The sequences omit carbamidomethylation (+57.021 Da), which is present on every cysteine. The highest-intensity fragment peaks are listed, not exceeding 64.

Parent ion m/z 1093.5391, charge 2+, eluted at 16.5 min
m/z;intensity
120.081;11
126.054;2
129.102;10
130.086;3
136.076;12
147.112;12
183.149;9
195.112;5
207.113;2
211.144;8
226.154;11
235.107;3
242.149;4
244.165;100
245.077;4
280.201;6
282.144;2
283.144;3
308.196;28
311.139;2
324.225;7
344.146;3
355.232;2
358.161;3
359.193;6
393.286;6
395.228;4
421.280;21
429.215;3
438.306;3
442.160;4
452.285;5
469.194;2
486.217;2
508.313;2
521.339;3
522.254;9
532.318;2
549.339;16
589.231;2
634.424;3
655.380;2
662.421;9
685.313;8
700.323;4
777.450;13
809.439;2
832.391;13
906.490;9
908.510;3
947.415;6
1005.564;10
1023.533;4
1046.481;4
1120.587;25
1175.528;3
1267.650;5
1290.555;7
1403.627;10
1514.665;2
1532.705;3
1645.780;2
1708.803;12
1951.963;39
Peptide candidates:
1. FSPPILQLDEVDFYYDPK: 99%
Modified residues: none
Calculated mass: 2185.0619 Da
Matched intensity: 77%
Bonds covered: 14 of 17
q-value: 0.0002
Assignments:
120.081 → immonium F
129.102 → y1-H2O
130.086 → y1-NH3
136.076 → immonium Y
147.112 → y1
183.149 → int PI-CO
195.112 → int PP
207.113 → a2
211.144 → int PI
226.154 → y2-H2O
235.107 → b2
242.149 → int LQ
244.165 → y2
245.077 → int DE
282.144 → int SPP
283.144 → int FY-CO
308.196 → int PPI
311.139 → int FY
324.225 → int PIL
344.146 → int DEV
355.232 → int ILQ
358.161 → int LDE
359.193 → y3
395.228 → int SPPI
421.280 → int PPIL
429.215 → b4
442.160 → int YYD
452.285 → int PILQ
486.217 → int QLDE
522.254 → y4
549.339 → int PPILQ
589.231 → int DFYY
655.380 → b6
662.421 → int PPILQL
685.313 → y5
832.391 → y6
947.415 → y7
1046.481 → y8
1175.528 → y9
1290.555 → y10
1403.627 → y11
1514.665 → y12-NH3
1951.963 → y16

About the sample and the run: The protein sample was treated with trypsin for digestion. Source instrument: Orbitrap Fusion Lumos.